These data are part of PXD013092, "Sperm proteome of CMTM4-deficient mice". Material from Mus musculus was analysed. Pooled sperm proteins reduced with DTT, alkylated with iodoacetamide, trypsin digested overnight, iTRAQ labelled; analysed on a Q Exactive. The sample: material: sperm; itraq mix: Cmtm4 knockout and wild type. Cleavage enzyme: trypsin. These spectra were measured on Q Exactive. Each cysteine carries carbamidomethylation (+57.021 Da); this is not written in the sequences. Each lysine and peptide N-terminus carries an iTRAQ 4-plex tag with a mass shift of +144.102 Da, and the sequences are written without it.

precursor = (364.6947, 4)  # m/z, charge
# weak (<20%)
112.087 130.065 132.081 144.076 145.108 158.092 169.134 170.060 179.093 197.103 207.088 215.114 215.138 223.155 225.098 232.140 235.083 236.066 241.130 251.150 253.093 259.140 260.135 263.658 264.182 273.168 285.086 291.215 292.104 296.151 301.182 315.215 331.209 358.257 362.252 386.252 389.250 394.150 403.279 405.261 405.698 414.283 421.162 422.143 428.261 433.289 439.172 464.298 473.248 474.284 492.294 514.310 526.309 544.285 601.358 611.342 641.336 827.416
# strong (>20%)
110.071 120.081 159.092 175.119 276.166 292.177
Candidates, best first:
* FLSHWDHITR - 99%
Formula: C65[13C]3H98N19[15N]O16
Error: -3.0 ppm
Cleavages seen: 9 of 9
Observed mass: 1454.750 Da
Order not shown by the fragments: none
Peaks accounted for:
* 110.071 = H immonium
* 276.166 = y2
* 159.092 = W immonium
* 175.119 = y1
* 120.081 = F immonium
* 292.177 = b1
* 389.250 = y3
* 474.284 = b3-H2O
* 145.108 = tag ion
* 225.098 = int. SH
* 526.309 = y4
* 158.092 = y1-NH3
* 259.140 = y2-NH3
* 253.093 = int. DH
* 641.336 = y5
* 492.294 = b3
* 264.182 = a1
* 439.172 = int. HWD
* 207.088 = int. SH-H2O
* 223.155 = int. HI-CO
* 263.658 = y4²⁺
* 405.261 = b2
* 197.103 = int. SH-CO
* 251.150 = int. HI
* 827.416 = y6
* 405.698 = y6-NH3²⁺
* 464.298 = a3
* 611.342 = b4-H2O
* 215.138 = int. IT
* 112.087 = R-NH3 immonium